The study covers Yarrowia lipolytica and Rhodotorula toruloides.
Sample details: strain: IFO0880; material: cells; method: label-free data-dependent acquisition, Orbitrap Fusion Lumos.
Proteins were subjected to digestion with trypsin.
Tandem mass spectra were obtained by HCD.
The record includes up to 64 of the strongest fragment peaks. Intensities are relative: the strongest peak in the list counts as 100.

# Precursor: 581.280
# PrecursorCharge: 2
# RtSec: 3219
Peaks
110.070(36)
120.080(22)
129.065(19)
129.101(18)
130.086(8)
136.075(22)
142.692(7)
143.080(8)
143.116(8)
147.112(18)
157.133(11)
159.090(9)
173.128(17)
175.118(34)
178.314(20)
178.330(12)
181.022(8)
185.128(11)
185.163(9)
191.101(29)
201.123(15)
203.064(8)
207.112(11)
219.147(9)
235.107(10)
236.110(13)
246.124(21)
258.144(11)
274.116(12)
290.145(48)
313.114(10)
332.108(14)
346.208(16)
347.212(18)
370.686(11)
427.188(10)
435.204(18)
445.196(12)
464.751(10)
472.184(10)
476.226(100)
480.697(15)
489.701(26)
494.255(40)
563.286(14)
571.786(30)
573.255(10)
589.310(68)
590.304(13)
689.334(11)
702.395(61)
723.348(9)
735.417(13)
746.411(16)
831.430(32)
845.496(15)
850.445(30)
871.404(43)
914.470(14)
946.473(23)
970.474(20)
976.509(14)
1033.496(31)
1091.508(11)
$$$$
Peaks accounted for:
129.065: b2+
159.090: immonium W
175.118: y1+
290.145: y2+
313.114: b4-H2O+
332.108: internal SDE
445.196: internal SDEL
476.226: y3+
573.255: b6+
589.310: y4+
702.395: y5+
831.430: y6+
946.473: y7+
1033.496: y8+
Suggested sequence: GASDELIWDR
Probability: 99%
Formula: C50H76N14O18 | Monoisotopic mass: 1160.5462 Da | Matched intensity: 37% | Source protein: leucine--tRNA ligase (FGENESH: predicted gene_12.68, A0A0K3CMW6) | Protein positions: 832-841 | Observed mass: 1160.545 Da | Order taken from the database: G1-A2